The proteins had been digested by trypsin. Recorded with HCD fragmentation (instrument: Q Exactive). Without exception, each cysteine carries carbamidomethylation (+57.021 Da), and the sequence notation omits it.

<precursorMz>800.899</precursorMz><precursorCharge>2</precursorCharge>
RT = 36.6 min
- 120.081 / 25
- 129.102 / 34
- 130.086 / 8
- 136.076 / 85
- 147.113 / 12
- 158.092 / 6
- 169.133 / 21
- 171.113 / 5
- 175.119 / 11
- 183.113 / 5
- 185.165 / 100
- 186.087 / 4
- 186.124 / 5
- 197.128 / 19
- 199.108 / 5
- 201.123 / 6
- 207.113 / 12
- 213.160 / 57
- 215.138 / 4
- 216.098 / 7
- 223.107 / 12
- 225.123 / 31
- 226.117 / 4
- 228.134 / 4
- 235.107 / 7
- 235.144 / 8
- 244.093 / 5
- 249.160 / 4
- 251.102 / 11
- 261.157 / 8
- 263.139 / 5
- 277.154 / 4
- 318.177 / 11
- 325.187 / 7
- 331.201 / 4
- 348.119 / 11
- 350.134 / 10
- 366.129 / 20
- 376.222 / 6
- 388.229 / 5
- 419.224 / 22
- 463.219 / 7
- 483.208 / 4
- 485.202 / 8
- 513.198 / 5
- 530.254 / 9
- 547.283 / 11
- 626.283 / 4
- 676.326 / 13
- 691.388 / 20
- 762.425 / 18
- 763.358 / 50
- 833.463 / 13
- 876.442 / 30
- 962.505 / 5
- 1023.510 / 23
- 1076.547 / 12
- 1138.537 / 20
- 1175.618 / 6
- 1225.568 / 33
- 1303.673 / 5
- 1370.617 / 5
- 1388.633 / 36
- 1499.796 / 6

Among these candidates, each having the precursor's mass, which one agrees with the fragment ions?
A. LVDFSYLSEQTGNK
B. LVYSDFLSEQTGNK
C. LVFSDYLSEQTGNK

LVYSDFLSEQTGNK, choice B. Count of matched b and y ions: 10 for A, 14 for B and 10 for C.

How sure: firm
Peak annotations:
y1 147.113
y2 261.157
y3 318.177
y4 419.224
y5 547.283
y6 676.326
y7 763.358
y8 876.442
y9 1023.510
y10 1138.537
y11 1225.568
y12 1388.633
b2 213.160
b3 376.222
y1-H2O 129.102
y1-NH3 130.086
y5-NH3 530.254
y12-H2O 1370.617
a2 185.165
internal-LS-H2O 183.113
internal-LS 201.123
internal-YS-CO 223.107
internal-VY-CO 235.144
internal-YS 251.102
internal-VY 263.139
internal-YSD-H2O 348.119
internal-SDF 350.134
internal-YSD 366.129
internal-SDFL 463.219
internal-YSDF 513.198
immonium F 120.081
immonium Y 136.076